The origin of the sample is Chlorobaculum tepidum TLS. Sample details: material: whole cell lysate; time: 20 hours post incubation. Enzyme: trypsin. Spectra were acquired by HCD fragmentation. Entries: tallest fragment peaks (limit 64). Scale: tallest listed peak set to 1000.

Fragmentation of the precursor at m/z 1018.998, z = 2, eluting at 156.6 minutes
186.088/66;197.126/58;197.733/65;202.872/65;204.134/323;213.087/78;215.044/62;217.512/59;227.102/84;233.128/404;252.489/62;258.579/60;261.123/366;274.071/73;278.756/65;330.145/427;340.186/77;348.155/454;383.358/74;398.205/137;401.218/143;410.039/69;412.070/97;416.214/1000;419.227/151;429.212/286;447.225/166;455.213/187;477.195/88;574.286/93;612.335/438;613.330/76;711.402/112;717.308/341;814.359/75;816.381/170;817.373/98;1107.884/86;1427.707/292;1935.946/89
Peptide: PYSVYPELDFDVPVPDGK, highly likely, 90%
Chemical formula: C96H137N19O30
Calculated mass: 2035.9779 Da
Explained intensity: 76%
Cleavages seen: 8 of 17
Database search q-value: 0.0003
From protein: NADH-quinone oxidoreductase subunit D (nuoD, Q8KEC0)
Organism: Chlorobaculum tepidum
Cleavage: one end was not made by the enzyme
Order taken from the database: P1-Y2, P6-D11, P13-V14, P15-D16, G17-K18
Peak labels: 204.134 -> y2 +GK, 416.214 -> y4 +PD, 612.335 -> y6 +PV, 711.402 -> y7 +V, 1427.707 -> y13, 261.123 -> b2 +PY, 348.155 -> b3 +S, 447.225 -> b4 +V, 398.205 -> y4-H2O, 330.145 -> b3-H2O, 429.212 -> b4-H2O, 233.128 -> a2, 419.227 -> a4, 213.087 -> internal PD, 227.102 -> internal PE, 340.186 -> internal PEL, 455.213 -> internal PELD, 477.195 -> internal DFDV, 717.308 -> internal PELDFD